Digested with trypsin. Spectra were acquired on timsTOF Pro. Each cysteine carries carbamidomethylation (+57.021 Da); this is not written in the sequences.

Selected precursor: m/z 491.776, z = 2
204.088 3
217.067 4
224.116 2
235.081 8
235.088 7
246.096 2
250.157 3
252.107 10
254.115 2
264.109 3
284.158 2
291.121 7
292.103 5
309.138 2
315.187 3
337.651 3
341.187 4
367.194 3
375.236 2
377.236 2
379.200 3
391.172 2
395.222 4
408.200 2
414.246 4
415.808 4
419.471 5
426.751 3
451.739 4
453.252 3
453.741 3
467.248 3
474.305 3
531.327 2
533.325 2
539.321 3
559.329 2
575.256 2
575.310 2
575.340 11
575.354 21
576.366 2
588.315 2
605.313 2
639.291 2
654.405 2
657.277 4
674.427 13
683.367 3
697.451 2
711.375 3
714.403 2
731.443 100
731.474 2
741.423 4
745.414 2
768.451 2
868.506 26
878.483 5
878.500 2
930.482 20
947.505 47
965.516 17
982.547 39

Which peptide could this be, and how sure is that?
* NHGVTVTVR (very strong)

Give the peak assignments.
ion	m/z
y3	375.236
y4	474.305
y5	575.354
y6	674.427
y7	731.443
y8	868.506
b2	252.107
b4	408.200
b2-NH3	235.081
b3-H2O	291.121
b3-NH3	292.103
b4-NH3	391.172
a2	224.116
precursor	982.547

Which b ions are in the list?
b2 and b4.

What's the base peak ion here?
The peak at m/z 731.443 is assigned to y7, which represents the last 7 residues (GVTVTVR), charge 1+.